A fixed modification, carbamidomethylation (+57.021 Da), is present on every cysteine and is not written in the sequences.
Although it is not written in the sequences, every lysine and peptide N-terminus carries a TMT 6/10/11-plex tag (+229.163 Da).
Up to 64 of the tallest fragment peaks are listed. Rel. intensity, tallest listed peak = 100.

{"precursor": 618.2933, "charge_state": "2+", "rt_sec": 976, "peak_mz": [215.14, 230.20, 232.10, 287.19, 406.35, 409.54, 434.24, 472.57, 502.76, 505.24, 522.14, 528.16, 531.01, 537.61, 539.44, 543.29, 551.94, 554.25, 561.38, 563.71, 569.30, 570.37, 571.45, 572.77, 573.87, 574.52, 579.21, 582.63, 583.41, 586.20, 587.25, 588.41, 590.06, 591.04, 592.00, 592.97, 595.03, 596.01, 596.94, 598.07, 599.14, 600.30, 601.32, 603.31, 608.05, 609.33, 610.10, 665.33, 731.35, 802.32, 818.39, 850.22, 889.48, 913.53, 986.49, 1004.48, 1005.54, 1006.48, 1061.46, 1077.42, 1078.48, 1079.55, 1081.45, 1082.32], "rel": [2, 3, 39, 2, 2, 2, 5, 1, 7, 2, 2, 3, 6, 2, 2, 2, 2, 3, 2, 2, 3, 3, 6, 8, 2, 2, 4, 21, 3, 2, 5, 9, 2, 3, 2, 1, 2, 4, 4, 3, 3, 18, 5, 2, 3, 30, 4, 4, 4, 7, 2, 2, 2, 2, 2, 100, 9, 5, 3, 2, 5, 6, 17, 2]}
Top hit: GFHCSADGR
Estimated confidence: very strong, 99%
Chemical formula: C48[13C]4H79N16[15N]O16S | Calculated mass: 1234.5716 Da | Matched intensity: 53% | Bond coverage: 8 of 8 | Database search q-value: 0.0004 | From protein: Progranulin (GRN, P28799) | Protein's organism: Homo sapiens | Precursor neutral mass: 1234.572 Da | Stretches of unproven order: none
What each peak is: 232.10 = y2, 287.19 = b1, 434.24 = b2, 505.24 = y5, 543.29 = a3, 571.45 = b3, 609.33 = precursor-18(2+), 665.33 = y6, 731.35 = b4, 802.32 = y7, 818.39 = b5, 889.48 = b6, 986.49 = b7-18, 1004.48 = b7, 1005.54 = b7 iso1, 1061.46 = b8

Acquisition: The material is from Homo sapiens. Sample conditions: fraction: 17. The protein sample was treated with trypsin for digestion. MS instrument: Orbitrap Fusion Lumos | fragmentation: CID. Expect fragment mass errors of up to 0.5 m/z.